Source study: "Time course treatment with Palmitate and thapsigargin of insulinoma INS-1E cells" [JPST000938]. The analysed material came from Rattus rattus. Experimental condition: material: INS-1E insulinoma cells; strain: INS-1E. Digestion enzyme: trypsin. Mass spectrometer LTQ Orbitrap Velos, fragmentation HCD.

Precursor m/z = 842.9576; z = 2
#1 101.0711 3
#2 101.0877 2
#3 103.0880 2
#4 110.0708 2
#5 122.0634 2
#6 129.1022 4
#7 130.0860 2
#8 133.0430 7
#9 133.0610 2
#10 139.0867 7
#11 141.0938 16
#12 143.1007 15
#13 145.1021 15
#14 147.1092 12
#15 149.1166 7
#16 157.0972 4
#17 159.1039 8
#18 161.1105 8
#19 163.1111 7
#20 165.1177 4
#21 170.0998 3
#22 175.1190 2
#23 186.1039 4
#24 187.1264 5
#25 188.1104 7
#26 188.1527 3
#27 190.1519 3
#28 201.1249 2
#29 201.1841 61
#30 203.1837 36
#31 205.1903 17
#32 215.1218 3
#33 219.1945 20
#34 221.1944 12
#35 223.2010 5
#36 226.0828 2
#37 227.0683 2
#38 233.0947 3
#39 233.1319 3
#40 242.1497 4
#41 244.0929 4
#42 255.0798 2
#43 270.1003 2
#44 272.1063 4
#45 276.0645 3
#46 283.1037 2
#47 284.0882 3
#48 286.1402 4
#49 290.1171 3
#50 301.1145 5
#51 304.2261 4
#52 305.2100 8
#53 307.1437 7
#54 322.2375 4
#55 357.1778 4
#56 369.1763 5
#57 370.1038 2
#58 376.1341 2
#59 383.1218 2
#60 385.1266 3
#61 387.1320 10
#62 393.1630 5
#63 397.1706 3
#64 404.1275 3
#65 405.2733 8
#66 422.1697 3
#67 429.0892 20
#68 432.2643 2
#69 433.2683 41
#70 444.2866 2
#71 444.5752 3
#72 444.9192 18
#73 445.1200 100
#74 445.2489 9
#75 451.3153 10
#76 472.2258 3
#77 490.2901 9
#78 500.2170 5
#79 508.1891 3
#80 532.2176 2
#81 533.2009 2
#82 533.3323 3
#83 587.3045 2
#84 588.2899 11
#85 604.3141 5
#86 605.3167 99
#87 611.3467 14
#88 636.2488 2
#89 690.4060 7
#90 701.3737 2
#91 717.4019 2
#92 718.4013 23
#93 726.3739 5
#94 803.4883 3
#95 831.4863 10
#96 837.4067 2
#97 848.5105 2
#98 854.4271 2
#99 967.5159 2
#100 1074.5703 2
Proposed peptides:
* (itraq8)-QGDILQDC(cam)K(itraq8): near certain
PTMs: an iTRAQ 8-plex tag on the N-terminus, carbamidomethylation on C8 and an iTRAQ 8-plex tag on K9
Monoisotopic mass: 1683.9075 Da
Bond coverage: 8 of 8
Source protein: GC-rich sequence DNA-binding factor 2 (Gcfc2, A0A8I6AVA2)
Neutral mass: 1683.901 Da
Identified fragments:
101.0711	immonium Q
133.0430	immonium C(cam)
286.1402	internal-GDI
305.2100	cleaved tag
357.1778	internal-LQD
404.1275	internal-QDC(cam)
405.2733	a1+
433.2683	b1+
451.3153	y1+
490.2901	b2+
587.3045	b3-H2O+
588.2899	b3-NH3+
605.3167	b3+
611.3467	y2+
690.4060	a4+
701.3737	b4-NH3+
718.4013	b4+
726.3739	y3+
803.4883	a5+
831.4863	b5+
837.4067	y4-NH3+
854.4271	y4+
967.5159	y5+
1074.5703	b7+